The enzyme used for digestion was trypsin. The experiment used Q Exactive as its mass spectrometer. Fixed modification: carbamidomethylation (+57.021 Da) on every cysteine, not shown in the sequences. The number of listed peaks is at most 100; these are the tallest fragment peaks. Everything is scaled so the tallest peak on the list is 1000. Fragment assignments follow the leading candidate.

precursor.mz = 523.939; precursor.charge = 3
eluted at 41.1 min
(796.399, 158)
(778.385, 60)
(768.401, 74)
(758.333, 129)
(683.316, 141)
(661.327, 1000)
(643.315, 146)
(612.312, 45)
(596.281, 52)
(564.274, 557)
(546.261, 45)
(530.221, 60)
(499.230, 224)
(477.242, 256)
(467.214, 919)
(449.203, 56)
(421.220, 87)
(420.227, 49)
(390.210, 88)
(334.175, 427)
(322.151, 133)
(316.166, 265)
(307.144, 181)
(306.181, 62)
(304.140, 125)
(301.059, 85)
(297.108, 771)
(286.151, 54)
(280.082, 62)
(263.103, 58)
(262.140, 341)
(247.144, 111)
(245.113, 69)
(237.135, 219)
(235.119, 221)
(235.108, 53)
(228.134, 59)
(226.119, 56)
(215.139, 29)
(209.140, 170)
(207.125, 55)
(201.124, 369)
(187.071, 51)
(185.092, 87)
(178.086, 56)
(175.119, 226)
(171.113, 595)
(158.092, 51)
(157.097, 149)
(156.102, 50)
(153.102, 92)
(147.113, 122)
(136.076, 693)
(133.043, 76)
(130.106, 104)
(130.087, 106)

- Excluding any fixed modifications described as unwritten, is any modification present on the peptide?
  No, none to report.

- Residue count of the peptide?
  14 residues long.

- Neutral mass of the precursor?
  Evaluating 3 × (m/z − 1.00728) gives 1568.795 Da.

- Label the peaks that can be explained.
  157.10 [a(2)], 158.09 [y(1)-17], 175.12 [y(1)], 185.09 [b(2)], 286.15 [y(2)-17], 304.14 [b(3)-18], 322.15 [b(3)], 390.21 [y(3)], 421.22 [b(4)], 477.24 [y(4)], 499.23 [int(HVFD)], 546.26 [y(5)-18], 564.27 [y(5)], 596.28 [int(PHVFD)], 643.32 [y(6)-18], 661.33 [y(6)], 683.32 [b(6)], 768.40 [a(7)], 778.39 [b(7)-18], 796.40 [b(7)]

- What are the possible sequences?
  SPHVFDLLPSSSQR
Confidence: confident, 99%

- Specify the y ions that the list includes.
  y1, y3, y4, y5 and y6.

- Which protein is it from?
  Thrombospondin-4 (THBS4, F7E0P3), residues 27 to 40.

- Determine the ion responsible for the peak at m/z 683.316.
  The peak at m/z 683.316 is assigned to b(6), which represents the first 6 residues (SPHVFD), charge 1+.

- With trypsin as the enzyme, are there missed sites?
  Missed sites: 0.